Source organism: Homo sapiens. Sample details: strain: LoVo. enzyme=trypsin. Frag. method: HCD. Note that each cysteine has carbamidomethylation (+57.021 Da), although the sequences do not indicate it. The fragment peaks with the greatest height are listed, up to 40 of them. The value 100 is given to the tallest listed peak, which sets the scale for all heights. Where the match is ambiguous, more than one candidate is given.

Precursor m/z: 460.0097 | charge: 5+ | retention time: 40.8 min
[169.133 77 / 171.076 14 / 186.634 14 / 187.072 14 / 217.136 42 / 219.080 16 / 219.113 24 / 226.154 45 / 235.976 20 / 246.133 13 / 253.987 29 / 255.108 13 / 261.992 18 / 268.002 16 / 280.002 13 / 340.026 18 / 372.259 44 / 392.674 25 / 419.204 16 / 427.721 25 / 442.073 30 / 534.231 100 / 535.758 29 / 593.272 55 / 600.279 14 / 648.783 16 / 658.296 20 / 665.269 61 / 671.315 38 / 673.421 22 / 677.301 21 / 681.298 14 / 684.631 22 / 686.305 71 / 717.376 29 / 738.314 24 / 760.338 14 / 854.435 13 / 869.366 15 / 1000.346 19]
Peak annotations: 186.634 [y3(2+)], 217.136 [a2], 372.259 [y3], 419.204 [y7-NH3(2+)], 427.721 [y7(2+)], 534.231 [int. DRFD], 535.758 [y9(2+)], 593.272 [y10(2+)], 648.783 [y11-H2O(2+)], 677.301 [y12-H2O(2+)], 684.631 [y17(3+)], 686.305 [y12(2+)], 717.376 [y6], 760.338 [b6-H2O], 854.435 [y7]
Sequence: LMDRFDFGEDSEHSEEPKK (highly likely)
Formula: C98H146N26O36S; Protein match: SR-related and CTD-associated factor 8 (SCAF8, Q9UPN6); Position in protein: 263-281; Protein's organism: Homo sapiens; Observed mass: 2295.012 Da